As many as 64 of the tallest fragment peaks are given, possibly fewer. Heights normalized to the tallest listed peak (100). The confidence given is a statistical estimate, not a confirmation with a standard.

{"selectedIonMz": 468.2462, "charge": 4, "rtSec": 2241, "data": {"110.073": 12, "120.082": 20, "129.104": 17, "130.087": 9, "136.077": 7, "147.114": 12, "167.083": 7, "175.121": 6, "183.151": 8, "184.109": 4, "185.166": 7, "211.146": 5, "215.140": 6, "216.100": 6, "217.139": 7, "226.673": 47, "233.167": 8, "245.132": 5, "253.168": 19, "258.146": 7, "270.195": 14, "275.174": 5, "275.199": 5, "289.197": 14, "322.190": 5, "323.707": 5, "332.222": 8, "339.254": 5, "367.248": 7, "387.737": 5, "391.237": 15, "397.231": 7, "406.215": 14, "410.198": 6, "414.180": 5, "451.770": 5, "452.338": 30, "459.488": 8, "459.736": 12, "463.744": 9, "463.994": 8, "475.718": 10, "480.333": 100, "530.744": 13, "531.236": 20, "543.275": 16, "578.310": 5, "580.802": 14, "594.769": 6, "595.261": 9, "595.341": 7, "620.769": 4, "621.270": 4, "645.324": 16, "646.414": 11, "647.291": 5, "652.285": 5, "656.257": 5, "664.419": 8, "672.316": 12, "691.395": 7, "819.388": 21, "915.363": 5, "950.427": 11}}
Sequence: IRPLPSQQMFEHMQK
Probability correct: 0.99
Other candidates: none
Modifications: none; Molecular formula: C82H132N24O22S2; Error: +8.9 ppm; Explained intensity: 68%; Protein match: Protein disulfide-isomerase TMX3 (TMX3, Q96JJ7); Species: Homo sapiens; Neutral mass: 1868.956 Da; Stretches of unproven order: I1-R2
Ion assignments:
- b4, 480.333
- a4, 452.338
- y6, 819.388
- y8-NH3^2, 531.236
- imm(F), 120.082
- b2-NH3, 253.168
- y1-H2O, 129.104
- y4, 543.275
- b2, 270.195
- y3, 406.215
- b5^2, 289.197
- y8-H2O^2, 530.744
- y1, 147.114
- imm(H), 110.073
- y5, 672.316
- y7, 950.427
- b6-H2O, 646.414
- y7^2, 475.718
- parent-H2O^4, 463.744
- y1-NH3, 130.087
- y9-NH3^2, 595.261
- b6, 664.419
- PL-CO internal, 183.151
- parent-NH3^4, 463.994
- y2-NH3, 258.146
- b3, 367.248
- y6^2, 410.198
- y9-H2O^2, 594.769
- SQ internal, 216.100
- b3-H2O^2, 175.121
- PL internal, 211.146
- y10^2, 647.291
- a3, 339.254
- y2, 275.174
- FEH internal, 414.180
- b6-H2O^2, 323.707
- b7-H2O^2, 387.737
- b8-H2O^2, 451.770

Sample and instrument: The sample derives from Homo sapiens. Frag. method: HCD.